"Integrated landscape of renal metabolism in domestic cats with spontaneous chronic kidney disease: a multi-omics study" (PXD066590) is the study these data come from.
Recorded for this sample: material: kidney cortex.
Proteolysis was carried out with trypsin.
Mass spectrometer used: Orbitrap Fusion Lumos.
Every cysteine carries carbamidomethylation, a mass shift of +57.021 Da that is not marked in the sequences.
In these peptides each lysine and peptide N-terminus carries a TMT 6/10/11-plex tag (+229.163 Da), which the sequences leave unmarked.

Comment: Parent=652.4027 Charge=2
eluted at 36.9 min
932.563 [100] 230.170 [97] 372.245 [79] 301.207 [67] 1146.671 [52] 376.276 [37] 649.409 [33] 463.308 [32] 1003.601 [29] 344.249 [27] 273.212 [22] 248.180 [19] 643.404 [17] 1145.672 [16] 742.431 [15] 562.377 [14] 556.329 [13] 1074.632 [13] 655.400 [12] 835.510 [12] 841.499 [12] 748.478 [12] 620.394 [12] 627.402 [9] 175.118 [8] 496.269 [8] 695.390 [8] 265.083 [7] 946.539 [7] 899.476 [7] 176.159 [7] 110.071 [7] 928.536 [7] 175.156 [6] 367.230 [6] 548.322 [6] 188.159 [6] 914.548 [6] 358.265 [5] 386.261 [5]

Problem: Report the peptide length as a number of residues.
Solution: Residue count: 9.

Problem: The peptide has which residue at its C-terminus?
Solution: K = lysine.

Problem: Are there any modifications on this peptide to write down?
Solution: No, there is none to report.

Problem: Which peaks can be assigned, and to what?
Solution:
mz,ion
376.276,y1
463.308,y2
562.377,y3
649.409,y4
748.478,y5
835.510,y6
932.563,y7
1003.601,y8
301.207,b1
372.245,b2
556.329,b4
655.400,b5
742.431,b6
841.499,b7
928.536,b8
358.265,y1-H2O
914.548,y7-H2O
273.212,a1
344.249,a2
627.402,a5
643.404,p-H2O++
230.170,intact tag

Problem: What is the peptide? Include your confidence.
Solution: AAPSVSVSK (confidence 99%)

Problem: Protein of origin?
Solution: LPS responsive beige-like anchor protein (LRBA, A0ABI7YHW0), residues 1668 to 1676.

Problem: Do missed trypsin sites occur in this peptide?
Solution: Zero missed sites.

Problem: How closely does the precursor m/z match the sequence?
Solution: Calculated m/z 652.4029 implies an error of -0.3 ppm.